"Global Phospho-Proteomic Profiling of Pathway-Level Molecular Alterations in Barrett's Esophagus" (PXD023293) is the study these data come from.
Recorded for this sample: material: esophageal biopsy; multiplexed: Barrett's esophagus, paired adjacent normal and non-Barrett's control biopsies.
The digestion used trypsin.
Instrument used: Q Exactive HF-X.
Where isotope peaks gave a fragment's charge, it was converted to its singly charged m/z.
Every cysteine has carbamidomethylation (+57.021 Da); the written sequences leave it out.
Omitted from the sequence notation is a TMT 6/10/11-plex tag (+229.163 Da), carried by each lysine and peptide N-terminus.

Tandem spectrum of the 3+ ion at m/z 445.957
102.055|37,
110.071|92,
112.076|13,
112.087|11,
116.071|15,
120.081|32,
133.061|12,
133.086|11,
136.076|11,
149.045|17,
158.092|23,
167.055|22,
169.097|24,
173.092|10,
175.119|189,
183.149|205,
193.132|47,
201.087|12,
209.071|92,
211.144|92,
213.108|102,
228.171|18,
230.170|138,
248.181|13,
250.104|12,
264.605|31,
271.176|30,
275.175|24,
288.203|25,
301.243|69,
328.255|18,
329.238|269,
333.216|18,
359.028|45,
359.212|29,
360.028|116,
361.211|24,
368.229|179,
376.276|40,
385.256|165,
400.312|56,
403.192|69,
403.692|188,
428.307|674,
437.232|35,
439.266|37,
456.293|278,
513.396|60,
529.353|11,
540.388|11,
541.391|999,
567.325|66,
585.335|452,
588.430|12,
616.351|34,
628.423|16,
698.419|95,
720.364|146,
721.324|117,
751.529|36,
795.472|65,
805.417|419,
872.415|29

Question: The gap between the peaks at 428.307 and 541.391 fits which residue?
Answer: A gap of 113.084 fits leucine or isoleucine (L/I), residue mass 113.084.

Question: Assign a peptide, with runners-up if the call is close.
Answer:
1. VVLPIEAPIR [99%]

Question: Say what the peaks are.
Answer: 175.119 -> y1, 288.203 -> y2, 385.256 -> y3, 193.132 -> y3²⁺, 456.293 -> y4, 585.335 -> y5, 698.419 -> y6, 795.472 -> y7, 329.238 -> b1, 428.307 -> b2, 541.391 -> b3, 751.529 -> b5, 158.092 -> y1-NH3, 271.176 -> y2-NH3, 368.229 -> y3-NH3, 439.266 -> y4-NH3, 567.325 -> y5-H2O, 301.243 -> a1, 400.312 -> a2, 513.396 -> a3, 169.097 -> int(AP), 173.092 -> int(EA-CO), 183.149 -> int(LP-CO), 201.087 -> int(EA), 211.144 -> int(LP), 102.055 -> imm. E, 112.087 -> imm. R-NH3, 230.170 -> cleaved tag

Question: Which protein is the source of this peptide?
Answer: Cytochrome c oxidase subunit 2 (MT-CO2, P00403), residues 142 to 151.

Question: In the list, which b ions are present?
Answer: b1, b2, b3 and b5.